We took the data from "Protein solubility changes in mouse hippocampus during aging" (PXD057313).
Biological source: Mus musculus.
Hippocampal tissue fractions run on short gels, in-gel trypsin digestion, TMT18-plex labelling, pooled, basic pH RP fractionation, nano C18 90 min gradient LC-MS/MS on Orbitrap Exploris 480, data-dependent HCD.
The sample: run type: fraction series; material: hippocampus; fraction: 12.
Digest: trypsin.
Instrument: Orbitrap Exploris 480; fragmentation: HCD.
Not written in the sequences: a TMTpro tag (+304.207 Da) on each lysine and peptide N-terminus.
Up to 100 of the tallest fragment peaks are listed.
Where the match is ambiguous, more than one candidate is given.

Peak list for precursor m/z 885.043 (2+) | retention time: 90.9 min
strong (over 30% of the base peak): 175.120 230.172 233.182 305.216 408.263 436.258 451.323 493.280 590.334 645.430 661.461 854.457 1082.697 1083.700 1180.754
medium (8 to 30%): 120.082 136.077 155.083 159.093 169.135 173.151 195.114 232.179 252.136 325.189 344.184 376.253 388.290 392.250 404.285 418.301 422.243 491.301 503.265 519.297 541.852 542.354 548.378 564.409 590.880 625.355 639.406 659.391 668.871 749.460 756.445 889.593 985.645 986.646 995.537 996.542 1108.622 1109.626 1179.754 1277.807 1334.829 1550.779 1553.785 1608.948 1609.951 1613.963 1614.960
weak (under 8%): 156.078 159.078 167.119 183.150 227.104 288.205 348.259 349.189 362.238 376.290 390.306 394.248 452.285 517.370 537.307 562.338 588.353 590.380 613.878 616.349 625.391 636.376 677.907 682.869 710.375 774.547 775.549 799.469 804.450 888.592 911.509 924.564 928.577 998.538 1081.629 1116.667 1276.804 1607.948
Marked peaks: y(1) (451.323), y(2) (564.409), y(3) (661.461), y(4) (774.547), y(6) (888.592), y(7) (985.645), y(8) (1082.697), y(8)++ (541.852), y(9) (1179.754), y(9)++ (590.380), y(10) (1276.804), b(1) (436.258), b(2) (493.280), b(3) (590.334), b(8) (995.537), b(9) (1108.622), a(1) (408.263), a(3) (562.338), int GPP (252.136), int PGGL (325.189), int GPPP (349.189), int PPGGL (422.243), int PPPPGG (503.265), int PPPGGL (519.297), tag ion (305.216), y(7) isotope (986.646)
Peptide: MGPPPPGGLPIK - confident
Modifications: only the fixed ones
Theoretical neutral mass: 1768.0566 Da
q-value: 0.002
Source protein: Capping protein inhibiting regulator of actin like (Cracdl, E9Q3M9)
Species: Mus musculus
Neutral mass: 1768.071 Da